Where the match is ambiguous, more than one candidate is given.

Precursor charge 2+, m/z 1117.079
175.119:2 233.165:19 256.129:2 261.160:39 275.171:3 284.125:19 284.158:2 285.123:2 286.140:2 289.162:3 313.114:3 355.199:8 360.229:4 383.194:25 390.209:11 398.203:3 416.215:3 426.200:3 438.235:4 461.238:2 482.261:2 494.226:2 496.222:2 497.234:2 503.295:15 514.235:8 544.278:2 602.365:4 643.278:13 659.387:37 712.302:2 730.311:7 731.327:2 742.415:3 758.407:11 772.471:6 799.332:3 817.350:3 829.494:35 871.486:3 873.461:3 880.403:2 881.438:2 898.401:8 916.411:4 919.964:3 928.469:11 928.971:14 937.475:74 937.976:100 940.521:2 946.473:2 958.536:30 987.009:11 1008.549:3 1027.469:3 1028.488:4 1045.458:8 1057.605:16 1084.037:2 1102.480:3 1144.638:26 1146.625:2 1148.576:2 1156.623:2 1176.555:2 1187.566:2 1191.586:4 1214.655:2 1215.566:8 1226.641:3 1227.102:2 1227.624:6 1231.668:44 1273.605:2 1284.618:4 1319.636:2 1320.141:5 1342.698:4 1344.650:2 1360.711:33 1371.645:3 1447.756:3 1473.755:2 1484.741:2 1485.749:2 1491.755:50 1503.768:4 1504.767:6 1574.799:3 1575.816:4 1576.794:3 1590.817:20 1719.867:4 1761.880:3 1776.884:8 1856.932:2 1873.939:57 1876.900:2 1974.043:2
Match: FLVPGEVMESSVEGIGVLTNR, 99%
Calculated monoisotopic mass: 2232.1460 Da
Intensity explained: 79%
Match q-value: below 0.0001
Taxon: Ferrimicrobium acidiphilum
Observed mass: 2232.143 Da
Matched peaks: y_1+ at 175.119, a_2+ at 233.165, b_2+ at 261.160, int. PGE at 284.125, int. GEV at 286.140, y_2+ at 289.162, b_3+ at 360.229, int. VPGE at 383.194, y_3+ at 390.209, y_4+ at 503.295, int. PGEVM at 514.235, y_5+ at 602.365, int. PGEVME at 643.278, y_6+ at 659.387, b_7+ at 742.415, y_7+ at 772.471, y_8+ at 829.494, b_8+ at 873.461, y_18-H2O++ at 928.469, y_18-H2O++ iso1 at 928.971, y_18++ at 937.475, y_18++ iso1 at 937.976, y_9-H2O+ at 940.521, y_9+ at 958.536, y_19++ at 987.009, y_10+ at 1057.605, y_11+ at 1144.638, a_11+ at 1148.576, b_11+ at 1176.555, y_12+ at 1231.668, y_13-H2O+ at 1342.698, y_13+ at 1360.711, y_14-H2O+ at 1473.755, y_14+ at 1491.755, y_15+ at 1590.817, y_16+ at 1719.867, y_17+ at 1776.884, y_18+ at 1873.939

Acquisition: This sample is of Ferrimicrobium acidiphilum DSM 19497 origin. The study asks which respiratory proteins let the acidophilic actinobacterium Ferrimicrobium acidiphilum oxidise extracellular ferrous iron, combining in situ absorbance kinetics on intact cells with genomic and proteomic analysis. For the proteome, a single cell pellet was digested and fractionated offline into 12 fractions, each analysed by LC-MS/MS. Conditions of this sample: strain: DSM 19497; material: cells. The sample was digested using trypsin. The fragmentation method was HCD, and the measurements were made on Orbitrap Fusion.